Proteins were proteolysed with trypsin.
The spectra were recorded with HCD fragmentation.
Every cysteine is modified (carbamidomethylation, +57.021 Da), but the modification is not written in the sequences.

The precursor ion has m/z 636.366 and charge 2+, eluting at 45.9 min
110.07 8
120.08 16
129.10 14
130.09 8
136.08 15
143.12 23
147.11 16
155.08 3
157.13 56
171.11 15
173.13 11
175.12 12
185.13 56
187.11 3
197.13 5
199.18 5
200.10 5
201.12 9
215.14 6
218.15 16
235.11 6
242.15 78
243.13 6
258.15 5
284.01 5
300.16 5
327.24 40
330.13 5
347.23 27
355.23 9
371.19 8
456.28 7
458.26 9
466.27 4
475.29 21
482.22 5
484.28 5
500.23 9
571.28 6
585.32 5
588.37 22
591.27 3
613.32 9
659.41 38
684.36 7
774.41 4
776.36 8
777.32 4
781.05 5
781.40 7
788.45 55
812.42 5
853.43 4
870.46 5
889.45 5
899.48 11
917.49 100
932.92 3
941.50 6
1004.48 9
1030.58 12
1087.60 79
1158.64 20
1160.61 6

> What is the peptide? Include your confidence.
LAGLEEALQ[Deamidated]KAK [high]

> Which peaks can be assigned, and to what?
y1-H2O+ = 129.10 | y1-NH3+ = 130.09 | int(GL-CO) = 143.12 | y1+ = 147.11 | a2+ = 157.13 | int(GL) = 171.11 | b2+ = 185.13 | y2-NH3+ = 201.12 | int(LE-CO) = 215.14 | y2+ = 218.15 | b3+ = 242.15 | int(LE) = 243.13 | int(Q[Deamidated]K) = 258.15 | int(GLE) = 300.16 | a4+ = 327.24 | int(EEA) = 330.13 | b4+ = 355.23 | int(AGLE) = 371.19 | a5+ = 456.28 | y4-NH3+ = 458.26 | b5-H2O+ = 466.27 | y4+ = 475.29 | b5+ = 484.28 | y5+ = 588.37 | b6+ = 613.32 | y6+ = 659.41 | b7+ = 684.36 | y7+ = 788.45 | y8-H2O+ = 899.48 | y8+ = 917.49 | y9+ = 1030.58 | y10+ = 1087.60 | y11+ = 1158.64